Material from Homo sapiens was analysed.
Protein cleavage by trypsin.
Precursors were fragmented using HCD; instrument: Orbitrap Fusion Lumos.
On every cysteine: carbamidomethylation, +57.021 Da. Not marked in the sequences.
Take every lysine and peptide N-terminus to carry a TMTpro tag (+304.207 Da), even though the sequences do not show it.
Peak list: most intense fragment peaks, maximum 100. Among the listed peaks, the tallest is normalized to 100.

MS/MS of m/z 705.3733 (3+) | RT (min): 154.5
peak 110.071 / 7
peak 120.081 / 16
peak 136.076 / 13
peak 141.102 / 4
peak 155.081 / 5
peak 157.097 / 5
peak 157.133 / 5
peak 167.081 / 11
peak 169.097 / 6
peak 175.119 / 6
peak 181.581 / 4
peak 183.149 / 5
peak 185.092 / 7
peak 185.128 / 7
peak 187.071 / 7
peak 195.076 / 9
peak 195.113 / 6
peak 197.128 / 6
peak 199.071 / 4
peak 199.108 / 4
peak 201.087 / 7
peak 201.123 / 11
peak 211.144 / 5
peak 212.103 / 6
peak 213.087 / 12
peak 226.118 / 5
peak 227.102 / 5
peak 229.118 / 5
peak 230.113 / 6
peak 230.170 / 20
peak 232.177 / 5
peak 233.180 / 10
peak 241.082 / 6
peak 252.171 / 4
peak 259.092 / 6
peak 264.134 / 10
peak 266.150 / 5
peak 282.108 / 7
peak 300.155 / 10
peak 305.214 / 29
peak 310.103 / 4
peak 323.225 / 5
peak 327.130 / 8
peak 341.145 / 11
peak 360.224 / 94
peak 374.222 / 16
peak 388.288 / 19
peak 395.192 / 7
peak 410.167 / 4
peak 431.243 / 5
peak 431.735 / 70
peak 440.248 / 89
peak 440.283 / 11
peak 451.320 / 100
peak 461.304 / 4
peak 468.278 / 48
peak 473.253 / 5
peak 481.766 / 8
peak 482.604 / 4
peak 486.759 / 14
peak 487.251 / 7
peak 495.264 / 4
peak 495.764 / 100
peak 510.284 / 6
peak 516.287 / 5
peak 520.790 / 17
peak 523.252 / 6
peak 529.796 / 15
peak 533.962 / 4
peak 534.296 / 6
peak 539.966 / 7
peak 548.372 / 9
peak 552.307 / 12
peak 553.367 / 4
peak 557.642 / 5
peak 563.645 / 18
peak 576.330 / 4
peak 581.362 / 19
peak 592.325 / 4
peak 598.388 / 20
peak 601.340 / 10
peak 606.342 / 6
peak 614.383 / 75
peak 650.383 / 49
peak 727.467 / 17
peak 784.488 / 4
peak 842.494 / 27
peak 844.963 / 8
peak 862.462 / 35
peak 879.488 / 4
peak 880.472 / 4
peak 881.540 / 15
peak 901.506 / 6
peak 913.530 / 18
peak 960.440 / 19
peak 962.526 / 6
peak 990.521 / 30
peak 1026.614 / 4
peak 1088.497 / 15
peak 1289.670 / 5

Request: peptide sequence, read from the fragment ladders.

The neutral mass of the precursor (m/z 705.3733, 3+) is 2113.098 Da.

The y ions, taken from the C-terminus, build up from water plus a proton (19.018):
y1 451.320: +432.302 = K(+304.21)
y2 614.383: +163.063 = Y
y3 727.467: +113.084 = L/I
y4 842.494: +115.027 = D
y5 913.530: +71.036 = A
y6 1026.614: +113.084 = L/I
The last y ion falls 1087.49 short of MH+, which corresponds to a gap that this step does not resolve

Start at 1.007 (a proton) and follow the b series from the N-terminus:
b1 468.278: +467.271 = Y with the terminal +304.21
b2 581.362: +113.084 = L/I
b(n) 960.440: +379.078 = a gap that this step does not resolve
b(n) 1088.497: +128.057 = Q

Putting the steps together: YL[379.078 Da]QLADLYK. This is not a full sequence. I and L are not distinguished.

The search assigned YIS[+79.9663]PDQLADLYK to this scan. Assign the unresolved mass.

379.078: S[+79.9663]PD, 379.078 by calculation
The peptide's calculated mass is 2113.099 Da.

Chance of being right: 99%
Labelled peaks: 451.320 (y1) | 614.383 (y2) | 650.383 (b3-98) | 468.278 (b1) | 862.462 (b5-98) | 990.521 (b6-98) | 305.214 (whole tag) | 842.494 (y4) | 581.362 (b2) | 960.440 (b5) | 913.530 (y5) | 727.467 (y3) | 1088.497 (b6) | 136.076 (imm(Y)) | 440.283 (a1) | 341.145 (int(PDQ)) | 300.155 (int(LAD)) | 1289.670 (b9-98) | 1026.614 (y6) | 553.367 (a2)